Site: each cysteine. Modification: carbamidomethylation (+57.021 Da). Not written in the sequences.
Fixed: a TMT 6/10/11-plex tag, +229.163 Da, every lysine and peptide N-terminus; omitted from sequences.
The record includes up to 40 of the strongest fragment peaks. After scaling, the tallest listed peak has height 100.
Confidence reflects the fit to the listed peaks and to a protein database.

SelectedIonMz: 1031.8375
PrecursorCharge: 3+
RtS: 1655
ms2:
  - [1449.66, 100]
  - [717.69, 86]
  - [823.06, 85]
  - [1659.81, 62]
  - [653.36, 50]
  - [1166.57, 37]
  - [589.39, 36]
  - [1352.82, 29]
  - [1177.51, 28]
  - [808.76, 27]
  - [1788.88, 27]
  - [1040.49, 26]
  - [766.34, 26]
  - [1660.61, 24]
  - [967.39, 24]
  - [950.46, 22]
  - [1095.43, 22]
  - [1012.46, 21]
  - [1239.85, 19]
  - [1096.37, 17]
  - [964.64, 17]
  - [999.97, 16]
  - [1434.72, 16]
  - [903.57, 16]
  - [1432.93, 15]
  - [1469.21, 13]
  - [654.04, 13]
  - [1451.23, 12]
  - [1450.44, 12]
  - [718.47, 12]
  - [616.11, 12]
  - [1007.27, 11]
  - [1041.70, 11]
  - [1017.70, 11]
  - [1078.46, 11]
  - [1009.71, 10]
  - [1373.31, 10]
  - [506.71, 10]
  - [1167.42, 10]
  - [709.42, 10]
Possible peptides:
- CILTWHHQEPLPWAQSTGNQMSSR (0.99)
Monoisotopic mass: 3092.4912 Da | Mass error: -0.2 ppm | Share of listed intensity explained: 77% | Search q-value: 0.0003 | Source protein: Gephyrin (GPHN, Q9NQX3) | Organism: Homo sapiens
Explained peaks: y9 967.39 | y10 1095.43 | y11 1166.57 | y13 1449.66 | y15 1659.81 | y16 1788.88 | y21++ 1239.85 | y23++ 1352.82 | b5 903.57 | b6 1040.49 | b7++ 589.39 | b8++ 653.36 | b9 1434.72 | b10++ 766.34 | b11++ 823.06 | b13++ 964.64 | b14++ 999.97 | b21++ 1373.31 | y10-NH3 1078.46 | b23-H2O++ 1451.23 | b9++ or b4 717.69 | b7 or b18-H2O++ 1177.51 | y10 M+1 1096.37 | y11 M+1 1167.42

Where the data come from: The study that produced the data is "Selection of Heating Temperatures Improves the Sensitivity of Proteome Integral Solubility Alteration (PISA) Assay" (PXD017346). Derived from Homo sapiens. Sample conditions: material: cell line lysate. The digestion used trypsin. Fragmentation was carried out by CID, with Orbitrap Fusion as the instrument. Fragment masses are of low resolution, good to about 0.5 m/z.